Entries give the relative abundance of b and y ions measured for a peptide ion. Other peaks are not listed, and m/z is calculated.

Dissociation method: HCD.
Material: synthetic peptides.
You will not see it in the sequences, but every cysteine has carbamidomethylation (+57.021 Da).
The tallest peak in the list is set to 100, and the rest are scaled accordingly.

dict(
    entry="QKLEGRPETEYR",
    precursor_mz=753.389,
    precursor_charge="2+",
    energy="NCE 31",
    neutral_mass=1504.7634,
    mz=[175.119, 338.182, 370.245, 504.249, 568.273, 712.410, 794.368, 938.505, 1007.490, 1168.596, 1331.659],
    RelativeIntensity=[38, 100, 7, 24, 14, 11, 32, 10, 5, 43, 15],
    ann=["y1", "y2", "b3", "y8^2", "y4", "b6", "y6", "b8", "y8", "b10", "b11"]
)

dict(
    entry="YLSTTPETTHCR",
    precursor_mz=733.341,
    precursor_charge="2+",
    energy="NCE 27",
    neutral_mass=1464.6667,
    mz=[277.155, 335.150, 364.187, 450.703, 501.227, 551.751, 573.256, 595.267, 651.809, 674.304, 900.399, 1001.447, 1102.495, 1189.527],
    RelativeIntensity=[18, 5, 7, 14, 7, 5, 6, 25, 6, 6, 100, 18, 10, 37],
    ann=["b2", "y2", "b3", "y7^2", "y8^2", "y9^2", "y4", "y10^2", "y11^2", "y5", "y7", "y8", "y9", "y10"]
)

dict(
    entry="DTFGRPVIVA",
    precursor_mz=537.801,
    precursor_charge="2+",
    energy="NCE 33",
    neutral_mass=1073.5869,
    mz=[189.123, 217.082, 302.207, 337.666, 364.150, 387.201, 443.743, 498.329, 577.273, 654.430, 711.451, 773.394, 886.478, 985.547],
    RelativeIntensity=[35, 14, 1, 3, 1, 8, 5, 1, 8, 1, 13, 43, 100, 6],
    ann=["y2", "b2", "y3", "b6^2", "b3", "b7^2", "b8^2", "y5", "b5", "y6", "y7", "b7", "b8", "b9"]
)

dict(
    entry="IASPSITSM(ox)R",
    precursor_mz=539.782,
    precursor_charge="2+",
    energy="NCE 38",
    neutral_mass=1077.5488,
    mz=[175.119, 185.128, 272.160, 312.163, 322.154, 404.205, 409.186, 447.721, 510.234, 623.318, 710.350, 807.403, 894.435, 965.472],
    RelativeIntensity=[15, 100, 15, 1, 1, 53, 18, 4, 78, 39, 77, 40, 18, 13],
    ann=["y1", "b2", "b3", "y5^2", "y2", "y7^2", "y3", "y8^2", "y4", "y5", "y6", "y7", "y8", "y9"]
)

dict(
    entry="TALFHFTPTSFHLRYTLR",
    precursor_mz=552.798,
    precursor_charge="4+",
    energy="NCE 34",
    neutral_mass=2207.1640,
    mz=[173.092, 175.119, 286.176, 359.190, 398.224, 411.253, 464.258, 479.783, 570.303, 592.650, 596.833, 641.672, 647.357, 679.367, 695.883, 703.046, 708.415, 717.372, 746.407, 818.420, 819.941, 888.471, 962.005],
    RelativeIntensity=[26, 17, 3, 3, 20, 3, 9, 7, 5, 51, 26, 10, 20, 14, 100, 14, 2, 5, 54, 4, 77, 17, 2],
    ann=["b2", "y1", "b3", "b6^2", "y9^3", "y6^2", "y11^3", "y7^2", "b5", "y14^3", "y9^2", "y15^3", "y10^2", "y16^3", "y11^2", "y17^3", "y5", "b6", "y12^2", "b7", "y13^2", "y14^2", "y15^2"]
)

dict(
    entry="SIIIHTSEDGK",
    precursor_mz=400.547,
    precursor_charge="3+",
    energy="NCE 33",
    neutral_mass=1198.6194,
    mz=[147.113, 201.123, 204.134, 314.207, 319.161, 387.175, 443.717, 448.204, 500.259, 535.236, 636.284, 773.342, 886.427],
    RelativeIntensity=[33, 35, 100, 1, 24, 81, 13, 7, 9, 32, 65, 45, 7],
    ann=["y1", "b2", "y2", "b3", "y3", "y7^2", "y8^2", "y4", "y9^2", "y5", "y6", "y7", "y8"]
)

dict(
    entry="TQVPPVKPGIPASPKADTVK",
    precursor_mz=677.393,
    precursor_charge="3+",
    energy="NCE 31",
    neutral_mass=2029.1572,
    mz=[147.113, 230.114, 329.182, 347.229, 379.724, 423.240, 507.285, 533.293, 622.356, 640.864, 704.912, 758.441, 802.972, 842.475, 845.473, 851.499, 901.033, 916.510, 1013.563, 1017.609, 1280.721],
    RelativeIntensity=[7, 82, 20, 4, 3, 1, 15, 2, 1, 2, 3, 5, 7, 5, 2, 100, 11, 2, 10, 2, 8],
    ann=["y1", "b2", "b3", "y3", "y7^2", "y8^2", "y10^2", "y5", "b6", "y13^2", "y14^2", "y7", "y16^2", "b17^2", "y8", "y17^2", "y18^2", "y9", "y10", "b10", "y13"]
)

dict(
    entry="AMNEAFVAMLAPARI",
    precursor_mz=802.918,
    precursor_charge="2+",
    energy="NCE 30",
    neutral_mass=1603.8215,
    mz=[203.085, 317.128, 446.170, 456.293, 517.208, 527.330, 640.414, 763.344, 771.455, 834.381, 842.492, 941.560, 1088.629, 1159.666, 1402.751],
    RelativeIntensity=[10, 12, 19, 88, 16, 54, 31, 9, 43, 7, 100, 67, 66, 28, 8],
    ann=["b2", "b3", "b4", "y4", "b5", "y5", "y6", "b7", "y7", "b8", "y8", "y9", "y10", "y11", "y13"]
)

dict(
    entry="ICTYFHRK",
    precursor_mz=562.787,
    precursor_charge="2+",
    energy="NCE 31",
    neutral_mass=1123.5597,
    mz=[147.113, 274.122, 294.174, 303.214, 375.170, 375.706, 426.230, 440.273, 489.734, 506.245, 538.233, 587.341, 750.405, 822.360, 851.452, 978.461, 1011.483],
    RelativeIntensity=[3, 30, 3, 11, 8, 3, 12, 20, 3, 74, 1, 35, 37, 1, 100, 2, 32],
    ann=["y1", "b2", "y4^2", "y2", "b3", "y5^2", "y6^2", "y3", "b7^2", "y7^2", "b4", "y4", "y5", "b6", "y6", "b7", "y7"]
)